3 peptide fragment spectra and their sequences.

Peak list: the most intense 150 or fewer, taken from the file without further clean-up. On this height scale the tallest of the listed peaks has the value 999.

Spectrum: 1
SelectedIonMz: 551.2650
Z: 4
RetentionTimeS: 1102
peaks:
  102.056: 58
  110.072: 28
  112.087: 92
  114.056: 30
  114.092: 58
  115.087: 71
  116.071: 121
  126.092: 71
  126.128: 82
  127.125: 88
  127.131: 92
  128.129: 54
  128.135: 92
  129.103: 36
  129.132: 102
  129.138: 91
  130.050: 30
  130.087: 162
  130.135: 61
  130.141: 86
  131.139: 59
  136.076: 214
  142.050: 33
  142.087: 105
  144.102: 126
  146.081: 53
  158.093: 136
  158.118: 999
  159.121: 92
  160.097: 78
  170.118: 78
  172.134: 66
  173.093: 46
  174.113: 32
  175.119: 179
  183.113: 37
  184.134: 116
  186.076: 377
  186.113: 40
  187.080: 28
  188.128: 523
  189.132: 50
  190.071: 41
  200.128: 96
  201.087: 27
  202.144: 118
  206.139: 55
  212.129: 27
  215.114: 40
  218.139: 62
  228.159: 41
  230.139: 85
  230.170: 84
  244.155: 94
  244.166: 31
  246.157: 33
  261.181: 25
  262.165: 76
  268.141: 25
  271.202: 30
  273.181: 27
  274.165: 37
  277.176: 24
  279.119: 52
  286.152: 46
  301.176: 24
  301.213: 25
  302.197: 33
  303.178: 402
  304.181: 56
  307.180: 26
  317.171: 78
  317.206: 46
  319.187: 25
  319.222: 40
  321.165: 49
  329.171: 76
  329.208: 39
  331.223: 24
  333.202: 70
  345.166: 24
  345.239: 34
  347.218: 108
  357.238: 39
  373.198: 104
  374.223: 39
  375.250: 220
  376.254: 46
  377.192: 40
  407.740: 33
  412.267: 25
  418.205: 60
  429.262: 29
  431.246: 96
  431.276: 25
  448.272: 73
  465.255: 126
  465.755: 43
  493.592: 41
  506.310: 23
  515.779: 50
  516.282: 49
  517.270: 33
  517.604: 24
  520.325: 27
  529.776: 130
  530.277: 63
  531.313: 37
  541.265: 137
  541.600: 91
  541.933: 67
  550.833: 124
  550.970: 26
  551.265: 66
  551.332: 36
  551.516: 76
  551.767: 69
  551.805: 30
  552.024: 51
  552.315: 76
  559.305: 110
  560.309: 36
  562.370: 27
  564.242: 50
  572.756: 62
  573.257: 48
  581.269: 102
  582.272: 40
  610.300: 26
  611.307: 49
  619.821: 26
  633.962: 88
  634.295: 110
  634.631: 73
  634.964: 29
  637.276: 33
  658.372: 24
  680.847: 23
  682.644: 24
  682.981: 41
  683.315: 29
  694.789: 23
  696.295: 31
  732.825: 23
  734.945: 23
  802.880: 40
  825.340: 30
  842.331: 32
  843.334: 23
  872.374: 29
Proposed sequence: [TMT6plex]-SGGQVRDEYREDYDAGR, probability 0.99
Chemical formula: C88[13C]4H141N28[15N]O34 | Error: +0.4 ppm | Neutral mass: 2201.031 Da | Residues whose order the peaks leave open: A15-G16
Annotation:
175.119,y1
303.178,y3
418.205,y4
581.269,y5
696.295,y6
825.340,y7
572.756,y9^2
637.276,y10^2
694.789,y11^2
317.206,b1
374.223,b2
431.246,b3
559.305,b4
658.372,b5
407.740,b6^2
465.255,b7^2
529.776,b8^2
611.307,b9^2
541.265,b12^3
633.962,b14^3
158.093,y1-17
215.114,y2-17
286.152,y3-17
564.242,y5-17
680.847,b10-17^2
802.880,b12-17^2
531.313,a4
551.265,parent^4
102.056,E immonium
112.087,R-17 immonium
136.076,Y immonium
230.170,tag ion
126.128,reporter ion
127.125,reporter ion
127.131,reporter ion
128.129,reporter ion
128.135,reporter ion
129.132,reporter ion
129.138,reporter ion
130.135,reporter ion
130.141,reporter ion
131.139,reporter ion
304.181,y3 isotope
465.755,b7^2 isotope
530.277,b8^2 isotope
541.600,b12^3 isotope
541.933,b12^3 2nd isotope
551.516,parent^4 isotope
551.767,parent^4 2nd isotope
560.309,b4 isotope
573.257,y9^2 isotope
582.272,y5 isotope
634.295,b14^3 isotope
634.631,b14^3 2nd isotope
634.964,b14^3 3rd isotope

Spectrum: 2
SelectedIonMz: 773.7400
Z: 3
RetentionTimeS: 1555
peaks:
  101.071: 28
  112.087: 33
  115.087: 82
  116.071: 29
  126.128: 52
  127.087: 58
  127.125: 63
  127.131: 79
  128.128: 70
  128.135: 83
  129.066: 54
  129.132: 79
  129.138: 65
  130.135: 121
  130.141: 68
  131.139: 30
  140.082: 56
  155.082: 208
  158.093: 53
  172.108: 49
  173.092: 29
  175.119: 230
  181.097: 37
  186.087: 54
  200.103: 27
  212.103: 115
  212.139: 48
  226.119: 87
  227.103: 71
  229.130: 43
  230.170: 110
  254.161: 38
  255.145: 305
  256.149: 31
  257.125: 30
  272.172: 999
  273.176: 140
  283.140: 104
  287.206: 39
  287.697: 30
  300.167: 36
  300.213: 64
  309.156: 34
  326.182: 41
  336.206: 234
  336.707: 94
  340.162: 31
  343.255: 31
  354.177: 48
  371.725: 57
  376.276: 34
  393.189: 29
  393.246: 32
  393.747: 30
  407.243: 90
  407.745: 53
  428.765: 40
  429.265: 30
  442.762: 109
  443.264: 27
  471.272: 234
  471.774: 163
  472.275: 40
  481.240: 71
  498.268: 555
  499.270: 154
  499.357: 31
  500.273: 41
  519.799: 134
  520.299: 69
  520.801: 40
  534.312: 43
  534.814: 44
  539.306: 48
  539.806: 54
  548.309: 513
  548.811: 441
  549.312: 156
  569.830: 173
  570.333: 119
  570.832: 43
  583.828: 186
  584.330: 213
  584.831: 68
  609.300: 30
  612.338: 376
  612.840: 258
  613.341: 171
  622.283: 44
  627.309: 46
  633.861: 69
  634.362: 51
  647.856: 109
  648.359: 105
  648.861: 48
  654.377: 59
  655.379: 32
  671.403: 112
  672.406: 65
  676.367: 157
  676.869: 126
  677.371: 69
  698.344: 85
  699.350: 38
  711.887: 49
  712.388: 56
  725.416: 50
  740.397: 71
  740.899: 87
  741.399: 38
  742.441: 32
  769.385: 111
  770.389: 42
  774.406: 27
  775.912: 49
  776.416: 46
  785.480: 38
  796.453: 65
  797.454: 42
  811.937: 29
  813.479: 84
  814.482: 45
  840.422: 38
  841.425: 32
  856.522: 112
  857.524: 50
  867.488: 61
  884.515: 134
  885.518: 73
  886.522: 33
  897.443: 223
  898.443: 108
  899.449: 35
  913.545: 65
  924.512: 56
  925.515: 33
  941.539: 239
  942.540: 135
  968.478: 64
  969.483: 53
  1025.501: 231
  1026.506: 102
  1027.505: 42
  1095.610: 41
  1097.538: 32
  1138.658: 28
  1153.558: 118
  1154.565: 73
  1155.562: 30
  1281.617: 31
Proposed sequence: [TMT6plex]-LRGDAAAGPGAGAGAGAAAEPEPR, probability 0.99
Chemical formula: C94[13C]4H160N31[15N]O33 | Error: +2.2 ppm | Neutral mass: 2318.198 Da | Residues whose order the peaks leave open: G3-D4, P21-E22
Annotation:
175.119,y1
272.172,y2
498.268,y4
627.309,y5
698.344,y6
769.385,y7
840.422,y8
897.443,y9
968.478,y10
1025.501,y11
1153.558,y13
1281.617,y15
343.255,b1
499.357,b2
671.403,b4
336.206,b4^2
742.441,b5
371.725,b5^2
813.479,b6
407.243,b6^2
884.515,b7
442.762,b7^2
941.539,b8
471.272,b8^2
519.799,b9^2
1095.610,b10
548.309,b10^2
583.828,b11^2
612.338,b12^2
647.856,b13^2
676.367,b14^2
711.887,b15^2
740.397,b16^2
775.912,b17^2
158.093,y1-17
254.161,y2-18
255.145,y2-17
481.240,y4-17
609.300,y5-18
654.377,b4-17
725.416,b5-17
796.453,b6-17
867.488,b7-17
924.512,b8-17
539.306,b10-18^2
785.480,a6
856.522,a7
913.545,a8
101.071,internal AG-28
127.087,internal GP-28
129.066,internal AG
155.082,internal GP
186.087,internal GAG
200.103,internal AAG
212.103,internal GPG
226.119,internal AGP
227.103,internal EP
257.125,internal GAGA
283.140,internal AGPG
354.177,internal PGAGA
112.087,R-17 immonium
230.170,tag ion
126.128,reporter ion
127.125,reporter ion
127.131,reporter ion
128.128,reporter ion
128.135,reporter ion
129.132,reporter ion
129.138,reporter ion
130.135,reporter ion
130.141,reporter ion
131.139,reporter ion
256.149,y2-17 isotope
273.176,y2 isotope
336.707,b4^2 isotope
407.745,b6^2 isotope
443.264,b7^2 isotope
471.774,b8^2 isotope
472.275,b8^2 2nd isotope
499.270,y4 isotope
500.273,y4 2nd isotope
520.299,b9^2 isotope
520.801,b9^2 2nd isotope
539.806,b10-18^2 isotope
548.811,b10^2 isotope
549.312,b10^2 2nd isotope
584.330,b11^2 isotope
584.831,b11^2 2nd isotope
612.840,b12^2 isotope
613.341,b12^2 2nd isotope
648.359,b13^2 isotope
648.861,b13^2 2nd isotope
655.379,b4-17 isotope
672.406,b4 isotope
676.869,b14^2 isotope
677.371,b14^2 2nd isotope
699.350,y6 isotope
712.388,b15^2 isotope
740.899,b16^2 isotope
741.399,b16^2 2nd isotope
770.389,y7 isotope
776.416,b17^2 isotope
797.454,b6-17 isotope
814.482,b6 isotope
841.425,y8 isotope
857.524,a7 isotope
885.518,b7 isotope
886.522,b7 2nd isotope
898.443,y9 isotope
899.449,y9 2nd isotope
925.515,b8-17 isotope
942.540,b8 isotope
969.483,y10 isotope
1026.506,y11 isotope
1027.505,y11 2nd isotope
1154.565,y13 isotope
1155.562,y13 2nd isotope

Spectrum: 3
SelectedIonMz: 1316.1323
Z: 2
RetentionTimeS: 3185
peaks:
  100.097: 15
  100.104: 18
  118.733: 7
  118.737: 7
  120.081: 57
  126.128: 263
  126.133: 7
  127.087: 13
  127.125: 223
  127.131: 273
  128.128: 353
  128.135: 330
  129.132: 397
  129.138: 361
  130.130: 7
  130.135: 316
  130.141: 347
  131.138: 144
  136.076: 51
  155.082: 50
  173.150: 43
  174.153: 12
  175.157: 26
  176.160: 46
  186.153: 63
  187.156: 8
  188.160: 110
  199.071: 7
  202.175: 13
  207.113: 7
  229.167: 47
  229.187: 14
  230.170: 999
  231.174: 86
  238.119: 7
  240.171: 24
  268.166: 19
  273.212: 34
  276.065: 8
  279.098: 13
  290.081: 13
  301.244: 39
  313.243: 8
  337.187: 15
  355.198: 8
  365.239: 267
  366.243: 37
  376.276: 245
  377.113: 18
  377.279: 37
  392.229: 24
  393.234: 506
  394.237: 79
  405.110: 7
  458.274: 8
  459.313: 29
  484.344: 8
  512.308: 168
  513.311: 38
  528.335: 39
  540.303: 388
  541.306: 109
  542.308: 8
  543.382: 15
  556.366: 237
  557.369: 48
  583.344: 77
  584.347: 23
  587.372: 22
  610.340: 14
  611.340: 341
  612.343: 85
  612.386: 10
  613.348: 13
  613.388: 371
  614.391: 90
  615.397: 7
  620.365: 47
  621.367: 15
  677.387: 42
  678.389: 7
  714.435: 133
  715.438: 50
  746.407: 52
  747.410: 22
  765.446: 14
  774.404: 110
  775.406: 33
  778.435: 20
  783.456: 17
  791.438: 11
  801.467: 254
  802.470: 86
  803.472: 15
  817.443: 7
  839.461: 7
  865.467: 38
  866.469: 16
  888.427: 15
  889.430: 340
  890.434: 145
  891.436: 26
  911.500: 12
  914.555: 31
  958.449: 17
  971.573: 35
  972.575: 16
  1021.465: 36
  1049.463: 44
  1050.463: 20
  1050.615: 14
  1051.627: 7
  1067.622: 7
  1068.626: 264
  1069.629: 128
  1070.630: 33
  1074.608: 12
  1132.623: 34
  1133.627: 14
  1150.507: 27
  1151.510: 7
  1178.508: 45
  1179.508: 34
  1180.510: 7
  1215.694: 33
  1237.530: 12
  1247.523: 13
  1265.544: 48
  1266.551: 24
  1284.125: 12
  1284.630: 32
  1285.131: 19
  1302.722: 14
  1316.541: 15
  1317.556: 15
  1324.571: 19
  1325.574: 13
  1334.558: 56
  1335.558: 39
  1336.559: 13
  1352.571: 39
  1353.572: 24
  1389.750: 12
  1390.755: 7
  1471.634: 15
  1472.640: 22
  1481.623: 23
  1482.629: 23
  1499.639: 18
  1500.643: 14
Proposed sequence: [TMT6plex]-YFAYDC[Carbamidomethyl]ESSFPGISTGPM[Oxidation]K[TMT6plex], probability 0.99
Chemical formula: C113[13C]8H177N23[15N]2O36S2 | Error: +2.4 ppm | Neutral mass: 2630.250 Da | Residues whose order the peaks leave open: P11-I13, P17-M18
Annotation:
376.276,y1
620.365,y3
677.387,y4
778.435,y5
865.467,y6
1132.623,y9
393.234,b1
540.303,b2
611.340,b3
774.404,b4
889.430,b5
1049.463,b6
1178.508,b7
1265.544,b8
1352.571,b9
1499.639,b10
459.313,y2-64
556.366,y3-64
613.388,y4-64
714.435,y5-64
801.467,y6-64
914.555,y7-64
971.573,y8-64
1068.626,y9-64
1215.694,y10-64
1302.722,y11-64
1247.523,b8-18
1334.558,b9-18
1481.623,b10-18
365.239,a1
512.308,a2
583.344,a3
746.407,a4
1021.465,a6
1150.507,a7
1324.571,a9
1471.634,a10
1284.125,parent-64^2
127.087,internal PG-28
155.082,internal PG
268.166,internal PGI
276.065,internal DC[Carbamidomethyl]
279.098,internal YD
290.081,internal C[Carbamidomethyl]E
355.198,internal PGIS
377.113,internal C[Carbamidomethyl]ES
405.110,internal DC[Carbamidomethyl]E
120.081,F immonium
136.076,Y immonium
230.170,tag ion
126.128,reporter ion
126.133,reporter ion
127.125,reporter ion
127.131,reporter ion
128.128,reporter ion
128.135,reporter ion
129.132,reporter ion
129.138,reporter ion
130.130,reporter ion
130.135,reporter ion
130.141,reporter ion
131.138,reporter ion
231.174,tag ion isotope
366.243,a1 isotope
377.279,y1 isotope
394.237,b1 isotope
513.311,a2 isotope
541.306,b2 isotope
542.308,b2 2nd isotope
557.369,y3-64 isotope
584.347,a3 isotope
612.343,b3 isotope
613.348,b3 2nd isotope
614.391,y4-64 isotope
615.397,y4-64 2nd isotope
621.367,y3 isotope
678.389,y4 isotope
715.438,y5-64 isotope
747.410,a4 isotope
775.406,b4 isotope
802.470,y6-64 isotope
803.472,y6-64 2nd isotope
866.469,y6 isotope
890.434,b5 isotope
891.436,b5 2nd isotope
972.575,y8-64 isotope
1050.463,b6 isotope
1069.629,y9-64 isotope
1070.630,y9-64 2nd isotope
1133.627,y9 isotope
1151.510,a7 isotope
1179.508,b7 isotope
1180.510,b7 2nd isotope
1266.551,b8 isotope
1284.630,parent-64^2 isotope
1285.131,parent-64^2 2nd isotope
1325.574,a9 isotope
1335.558,b9-18 isotope
1336.559,b9-18 2nd isotope
1353.572,b9 isotope
1472.640,a10 isotope
1482.629,b10-18 isotope
1500.643,b10 isotope

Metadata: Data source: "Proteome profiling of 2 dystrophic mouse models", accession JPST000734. Taxonomy: Mus musculus. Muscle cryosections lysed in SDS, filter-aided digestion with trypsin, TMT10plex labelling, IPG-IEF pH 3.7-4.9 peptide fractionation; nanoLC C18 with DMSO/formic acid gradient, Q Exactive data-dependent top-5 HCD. Digestion was done with trypsin. The fragmentation method was HCD, and the measurements were made on Q Exactive.